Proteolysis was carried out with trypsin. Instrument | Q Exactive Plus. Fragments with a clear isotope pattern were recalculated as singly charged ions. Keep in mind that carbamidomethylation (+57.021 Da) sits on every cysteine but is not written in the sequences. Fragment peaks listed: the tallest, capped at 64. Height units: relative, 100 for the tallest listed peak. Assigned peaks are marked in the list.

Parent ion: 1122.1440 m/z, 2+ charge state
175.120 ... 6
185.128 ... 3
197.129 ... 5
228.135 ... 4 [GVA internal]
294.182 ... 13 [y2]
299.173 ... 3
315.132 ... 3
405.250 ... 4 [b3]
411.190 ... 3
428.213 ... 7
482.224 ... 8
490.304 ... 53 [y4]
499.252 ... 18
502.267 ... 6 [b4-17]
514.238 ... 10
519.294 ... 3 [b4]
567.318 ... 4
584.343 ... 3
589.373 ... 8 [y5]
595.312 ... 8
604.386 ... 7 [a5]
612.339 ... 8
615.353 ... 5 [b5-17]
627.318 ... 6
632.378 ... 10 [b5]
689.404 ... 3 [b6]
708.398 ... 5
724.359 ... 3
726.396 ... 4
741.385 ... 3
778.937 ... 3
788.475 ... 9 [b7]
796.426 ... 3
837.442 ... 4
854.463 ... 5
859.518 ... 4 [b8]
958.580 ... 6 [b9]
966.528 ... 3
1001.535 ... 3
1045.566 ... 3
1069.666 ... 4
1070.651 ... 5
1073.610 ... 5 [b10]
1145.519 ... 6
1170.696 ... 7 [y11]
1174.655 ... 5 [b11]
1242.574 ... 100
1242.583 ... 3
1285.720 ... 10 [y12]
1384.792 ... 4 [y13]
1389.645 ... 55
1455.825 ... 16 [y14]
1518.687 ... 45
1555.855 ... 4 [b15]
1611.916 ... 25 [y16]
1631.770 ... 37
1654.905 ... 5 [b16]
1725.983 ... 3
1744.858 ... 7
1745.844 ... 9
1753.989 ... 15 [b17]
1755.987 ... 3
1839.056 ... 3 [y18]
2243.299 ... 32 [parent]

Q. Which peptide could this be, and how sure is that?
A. KYINIGVAVDTPNGLVVPVFK, 99%

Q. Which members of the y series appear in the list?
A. y2, y4, y5, y11, y12, y13, y14, y16 and y18.

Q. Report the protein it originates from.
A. Acetyltransferase component of pyruvate dehydrogenase complex (aceF, A0A330G8K1), residues 495 to 515; number of other genes with the same peptide: 2.

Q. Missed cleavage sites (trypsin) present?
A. Count: 1. Location: after K1.